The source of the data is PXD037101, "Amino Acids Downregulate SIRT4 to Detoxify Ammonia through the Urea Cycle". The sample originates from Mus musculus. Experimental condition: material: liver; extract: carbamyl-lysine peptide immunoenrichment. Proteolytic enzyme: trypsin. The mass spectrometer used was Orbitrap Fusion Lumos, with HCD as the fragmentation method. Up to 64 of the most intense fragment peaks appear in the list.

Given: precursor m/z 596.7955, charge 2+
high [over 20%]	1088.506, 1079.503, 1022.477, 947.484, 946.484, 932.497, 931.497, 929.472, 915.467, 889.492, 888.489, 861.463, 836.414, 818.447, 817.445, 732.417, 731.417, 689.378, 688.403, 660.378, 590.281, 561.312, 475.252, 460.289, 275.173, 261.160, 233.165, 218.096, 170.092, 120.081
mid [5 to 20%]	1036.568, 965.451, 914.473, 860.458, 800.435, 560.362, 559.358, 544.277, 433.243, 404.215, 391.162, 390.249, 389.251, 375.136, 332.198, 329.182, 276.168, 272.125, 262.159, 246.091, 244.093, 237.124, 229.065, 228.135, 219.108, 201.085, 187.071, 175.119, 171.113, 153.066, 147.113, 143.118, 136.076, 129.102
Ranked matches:
  IGGEFVDAEGAK (confidence 99%)
Calculated mass: 1191.5772 Da | Precursor error: -0.6 ppm | Share of listed intensity explained: 27% | Backbone bonds with an ion: 9 of 11 | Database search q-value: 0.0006 | From protein: Cytosolic 10-formyltetrahydrofolate dehydrogenase (Aldh1l1, Q8R0Y6) | Position in protein: 426-437 | Species: Mus musculus
Ion assignments: 147.113 y1, 275.173 y3, 404.215 y4, 475.252 y5, 590.281 y6, 836.414 y8, 965.451 y9, 1022.477 y10, 1079.503 y11, 171.113 b2, 228.135 b3, 129.102 y1-H2O, 143.118 a2, 244.093 int GGE, 391.162 int GGEF, 120.081 imm F